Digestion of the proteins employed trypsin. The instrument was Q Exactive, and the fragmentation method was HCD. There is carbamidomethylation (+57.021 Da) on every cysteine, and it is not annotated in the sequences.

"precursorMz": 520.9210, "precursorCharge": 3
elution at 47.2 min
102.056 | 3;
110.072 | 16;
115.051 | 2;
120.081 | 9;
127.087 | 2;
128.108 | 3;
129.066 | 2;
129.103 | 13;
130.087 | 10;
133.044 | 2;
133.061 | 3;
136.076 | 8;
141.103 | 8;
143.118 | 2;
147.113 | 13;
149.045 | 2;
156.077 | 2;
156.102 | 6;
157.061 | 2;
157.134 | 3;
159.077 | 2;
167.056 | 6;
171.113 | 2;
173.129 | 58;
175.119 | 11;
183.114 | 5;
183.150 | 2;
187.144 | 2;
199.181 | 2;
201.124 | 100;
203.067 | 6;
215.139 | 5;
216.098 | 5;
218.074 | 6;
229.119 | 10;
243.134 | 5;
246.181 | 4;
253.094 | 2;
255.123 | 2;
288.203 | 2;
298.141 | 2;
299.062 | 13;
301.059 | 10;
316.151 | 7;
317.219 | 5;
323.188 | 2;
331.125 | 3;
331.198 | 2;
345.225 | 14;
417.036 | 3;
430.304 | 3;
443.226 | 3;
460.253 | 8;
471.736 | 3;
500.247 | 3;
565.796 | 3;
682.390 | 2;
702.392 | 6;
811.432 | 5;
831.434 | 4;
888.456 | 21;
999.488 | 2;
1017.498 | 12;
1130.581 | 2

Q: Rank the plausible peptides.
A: DISDIEGEK(gg)DGIR [99%]

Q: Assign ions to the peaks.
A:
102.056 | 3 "E immonium";
110.072 | 16 "none";
115.051 | 2 "none";
120.081 | 9 "none";
127.087 | 2 "none";
128.108 | 3 "none";
129.066 | 2 "none";
129.103 | 13 "none";
130.087 | 10 "none";
133.044 | 2 "none";
133.061 | 3 "none";
136.076 | 8 "none";
141.103 | 8 "none";
143.118 | 2 "internal-GI-28";
147.113 | 13 "none";
149.045 | 2 "none";
156.077 | 2 "none";
156.102 | 6 "none";
157.061 | 2 "none";
157.134 | 3 "none";
159.077 | 2 "none";
167.056 | 6 "none";
171.113 | 2 "internal-GI";
173.129 | 58 "none";
175.119 | 11 "y1";
183.114 | 5 "none";
183.150 | 2 "none";
187.144 | 2 "none";
199.181 | 2 "none";
201.124 | 100 "a2";
203.067 | 6 "internal-SD";
215.139 | 5 "internal-IE-28";
216.098 | 5 "none";
218.074 | 6 "none";
229.119 | 10 "b2";
243.134 | 5 "internal-IE";
246.181 | 4 "none";
253.094 | 2 "none";
255.123 | 2 "none";
288.203 | 2 "y2";
298.141 | 2 "b3-18";
299.062 | 13 "none";
301.059 | 10 "none";
316.151 | 7 "b3";
317.219 | 5 "none";
323.188 | 2 "none";
331.125 | 3 "none";
331.198 | 2 "none";
345.225 | 14 "y3";
417.036 | 3 "none";
430.304 | 3 "none";
443.226 | 3 "y4-17";
460.253 | 8 "y4";
471.736 | 3 "none";
500.247 | 3 "y8-18^2";
565.796 | 3 "y9^2";
682.390 | 2 "none";
702.392 | 6 "y5";
811.432 | 5 "none";
831.434 | 4 "y6";
888.456 | 21 "y7";
999.488 | 2 "y8-18";
1017.498 | 12 "y8";
1130.581 | 2 "y9"

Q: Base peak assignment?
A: The peak at m/z 201.124 belongs to a2, i.e. the first 2 residues (DI), charge 1+, minus CO.

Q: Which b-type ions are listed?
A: b2 and b3.

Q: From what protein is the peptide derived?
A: Hexokinase-2 (HK2, P52789), residues 338 to 350.